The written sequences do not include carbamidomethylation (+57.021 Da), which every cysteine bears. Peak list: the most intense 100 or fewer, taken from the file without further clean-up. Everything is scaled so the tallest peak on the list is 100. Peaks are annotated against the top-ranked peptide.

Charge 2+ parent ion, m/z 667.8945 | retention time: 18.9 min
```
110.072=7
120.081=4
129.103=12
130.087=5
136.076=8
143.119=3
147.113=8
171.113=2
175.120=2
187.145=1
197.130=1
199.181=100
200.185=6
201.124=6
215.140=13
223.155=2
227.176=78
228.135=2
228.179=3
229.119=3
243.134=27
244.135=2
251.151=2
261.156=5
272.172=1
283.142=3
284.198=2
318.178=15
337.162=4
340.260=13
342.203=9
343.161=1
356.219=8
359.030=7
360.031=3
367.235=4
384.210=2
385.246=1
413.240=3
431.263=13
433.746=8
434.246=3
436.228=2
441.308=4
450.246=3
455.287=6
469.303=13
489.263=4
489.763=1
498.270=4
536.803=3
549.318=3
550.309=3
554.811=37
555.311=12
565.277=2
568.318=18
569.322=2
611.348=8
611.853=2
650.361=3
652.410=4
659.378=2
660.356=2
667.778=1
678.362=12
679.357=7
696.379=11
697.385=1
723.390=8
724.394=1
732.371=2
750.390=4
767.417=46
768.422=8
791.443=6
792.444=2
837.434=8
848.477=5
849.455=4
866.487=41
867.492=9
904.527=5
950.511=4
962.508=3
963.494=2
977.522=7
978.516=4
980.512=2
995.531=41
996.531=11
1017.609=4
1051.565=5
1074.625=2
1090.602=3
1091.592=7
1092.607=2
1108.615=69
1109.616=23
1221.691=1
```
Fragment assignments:
110.072 immonium H
129.103 y1-H2O
130.087 y1-NH3
143.119 internal VA-CO
147.113 y1
171.113 internal VA
199.181 a2
200.185 a2 isotope
201.124 internal EV-CO
215.140 internal LE-CO
223.155 internal HL-CO
227.176 b2
228.179 b2 isotope
229.119 internal EV
243.134 internal LE
244.135 internal LE isotope
251.151 internal HL
261.156 y2
318.178 y3
337.162 internal AQH
340.260 b3
342.203 internal LEV
356.219 internal ILE
384.210 y7++
413.240 internal LEVA
431.263 y4
433.746 y8++
434.246 y8++ isotope
436.228 internal VAQH
441.308 a4
450.246 internal AQHL
455.287 internal ILEV
469.303 b4
489.263 y9-H2O++
489.763 y9-H2O++ isotope
498.270 y9++
554.811 y10++
555.311 y10++ isotope
568.318 y5
569.322 y5 isotope
611.348 y11++
611.853 y11++ isotope
659.378 precursor-NH3++
696.379 y6
697.385 y6 isotope
750.390 y7-NH3
767.417 y7
768.422 y7 isotope
849.455 y8-NH3
866.487 y8
867.492 y8 isotope
904.527 b8
977.522 y9-H2O
995.531 y9
996.531 y9 isotope
1017.609 b9
1074.625 b10
1090.602 y10-H2O
1091.592 y10-NH3
1108.615 y10
1109.616 y10 isotope
1221.691 y11
Hits:
- LILEVAQHLGNK - 99%
PTMs: none; Theoretical neutral mass: 1333.7718 Da; Precursor mass error: +2.0 ppm; Matched intensity: 85%; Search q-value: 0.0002; From protein: ATP synthase subunit beta (PF3D7_1235700, Q8I0V2); Taxon: Plasmodium falciparum; Precursor neutral mass: 1333.774 Da; Residues whose order the peaks leave open: none

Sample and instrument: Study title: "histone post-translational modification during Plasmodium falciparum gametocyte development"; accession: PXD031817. Sample origin: Plasmodium falciparum 3D7. The sample: strain: 3D7; material: gametocytes; extract: acid-extracted histones, in-gel digest. Protease for the digest: trypsin. Acquisition instrument: Q Exactive Plus.